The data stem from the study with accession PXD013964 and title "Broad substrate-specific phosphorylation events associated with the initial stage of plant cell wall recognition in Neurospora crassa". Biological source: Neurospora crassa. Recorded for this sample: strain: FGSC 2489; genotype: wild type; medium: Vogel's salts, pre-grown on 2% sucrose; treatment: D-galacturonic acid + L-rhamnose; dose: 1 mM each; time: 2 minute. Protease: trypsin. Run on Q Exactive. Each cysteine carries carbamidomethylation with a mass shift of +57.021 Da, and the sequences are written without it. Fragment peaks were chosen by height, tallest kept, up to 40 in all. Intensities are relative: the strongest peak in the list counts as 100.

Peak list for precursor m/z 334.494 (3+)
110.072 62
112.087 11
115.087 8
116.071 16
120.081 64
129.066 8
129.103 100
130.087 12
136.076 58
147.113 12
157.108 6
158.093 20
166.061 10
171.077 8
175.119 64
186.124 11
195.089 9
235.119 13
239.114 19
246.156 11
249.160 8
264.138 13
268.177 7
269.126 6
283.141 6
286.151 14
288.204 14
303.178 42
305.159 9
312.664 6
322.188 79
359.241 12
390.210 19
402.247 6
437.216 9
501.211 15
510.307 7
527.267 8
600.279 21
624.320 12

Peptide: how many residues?
Its length is 8 residues.

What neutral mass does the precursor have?
That works out to 1000.460 Da: (m/z − 1.00728) × 3.

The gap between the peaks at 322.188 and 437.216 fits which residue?
Observed difference: 115.028. Matching residue: aspartate (D). Residue mass: 115.027.

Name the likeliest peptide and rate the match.
TDGKYDFR (0.99)

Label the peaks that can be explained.
112.087 -> Imm-R-17; 120.081 -> Imm-F; 136.076 -> Imm-Y; 157.108 -> y1-18; 158.093 -> y1-17; 175.119 -> y1; 305.159 -> y2-17; 322.188 -> y2; 437.216 -> y3; 600.279 -> y4

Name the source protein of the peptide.
NADH:ubiquinone oxidoreductase 6.6kD subunit (nuo6.6, Q7RXP8), residues 57 to 64.